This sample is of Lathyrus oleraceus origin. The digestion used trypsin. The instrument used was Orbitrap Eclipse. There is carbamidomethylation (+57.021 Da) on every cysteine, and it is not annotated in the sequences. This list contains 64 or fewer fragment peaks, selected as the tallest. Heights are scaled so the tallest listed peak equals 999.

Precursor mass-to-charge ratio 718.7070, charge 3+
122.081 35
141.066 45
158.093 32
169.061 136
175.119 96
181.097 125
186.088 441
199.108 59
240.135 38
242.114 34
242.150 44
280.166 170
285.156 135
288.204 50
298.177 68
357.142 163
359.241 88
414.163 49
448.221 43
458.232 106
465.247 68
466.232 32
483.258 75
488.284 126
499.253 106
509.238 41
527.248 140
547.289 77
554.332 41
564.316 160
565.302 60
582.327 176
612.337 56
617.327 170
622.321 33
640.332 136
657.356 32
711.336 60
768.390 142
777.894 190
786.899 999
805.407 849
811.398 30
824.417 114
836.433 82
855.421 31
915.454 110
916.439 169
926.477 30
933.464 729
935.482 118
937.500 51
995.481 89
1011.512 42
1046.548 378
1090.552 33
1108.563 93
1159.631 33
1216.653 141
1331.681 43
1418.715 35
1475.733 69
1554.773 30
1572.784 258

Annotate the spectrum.
175.119 y1, 288.204 y2, 359.241 y3, 488.284 y4, 617.327 y5, 805.407 y7, 933.464 y8, 1046.548 y9, 1159.631 y10, 1216.653 y11, 1331.681 y12, 1418.715 y13, 1475.733 y14, 1572.784 y15, 786.899 y15(2+), 836.433 y16(2+), 935.482 y18(2+), 186.088 b2, 285.156 b3, 483.258 b5, 582.327 b6, 995.481 b11, 1108.563 b12, 915.454 y8-H2O, 916.439 y8-NH3, 458.232 y8-H2O(2+), 1554.773 y15-H2O, 777.894 y15-H2O(2+), 926.477 y18-H2O(2+), 169.061 b2-NH3, 465.247 b5-H2O, 466.232 b5-NH3, 564.316 b6-H2O, 565.302 b6-NH3, 1090.552 b12-H2O, 158.093 a2, 554.332 a6, 181.097 internal-PT-H2O, 199.108 internal-PT, 242.114 internal-PGS, 242.150 internal-LQ, 280.166 internal-VPT-H2O, 298.177 internal-VPT, 357.142 internal-PGSD, 414.163 internal-PGSDG, 527.248 internal-PGSDGL

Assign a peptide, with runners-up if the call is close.
ANVPTVPGSDGLLQSTEEAIR
Confidence: 99%